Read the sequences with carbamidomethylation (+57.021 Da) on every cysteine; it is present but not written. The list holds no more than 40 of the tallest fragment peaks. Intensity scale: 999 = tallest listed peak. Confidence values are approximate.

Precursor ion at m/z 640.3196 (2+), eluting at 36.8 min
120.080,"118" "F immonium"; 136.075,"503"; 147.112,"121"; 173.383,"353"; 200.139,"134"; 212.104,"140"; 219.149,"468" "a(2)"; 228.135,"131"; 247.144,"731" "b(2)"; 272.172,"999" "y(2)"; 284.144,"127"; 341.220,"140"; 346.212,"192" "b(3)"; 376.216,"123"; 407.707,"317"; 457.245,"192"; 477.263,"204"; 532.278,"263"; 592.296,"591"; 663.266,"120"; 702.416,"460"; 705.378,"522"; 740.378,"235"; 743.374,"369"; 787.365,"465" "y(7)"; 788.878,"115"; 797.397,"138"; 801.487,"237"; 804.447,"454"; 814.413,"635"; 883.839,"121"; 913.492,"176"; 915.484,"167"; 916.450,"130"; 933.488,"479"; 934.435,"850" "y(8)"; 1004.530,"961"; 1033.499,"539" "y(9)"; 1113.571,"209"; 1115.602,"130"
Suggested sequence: VFVFGDLDDPR
Confidence in the match: high
Molecular formula: C59H86N14O18; Calculated mass: 1278.6245 Da; Intensity explained: 33%; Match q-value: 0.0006; Stretches of unproven order: V1-F2, G5-D9, P10-R11

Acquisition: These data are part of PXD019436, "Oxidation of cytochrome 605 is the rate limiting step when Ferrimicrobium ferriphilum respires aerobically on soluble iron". Sample: Ferrimicrobium acidiphilum DSM 19497. Sample details: strain: DSM 19497; material: cells. Enzymatic digestion was performed using trypsin. The spectra come from Orbitrap Fusion, and fragmentation was by HCD.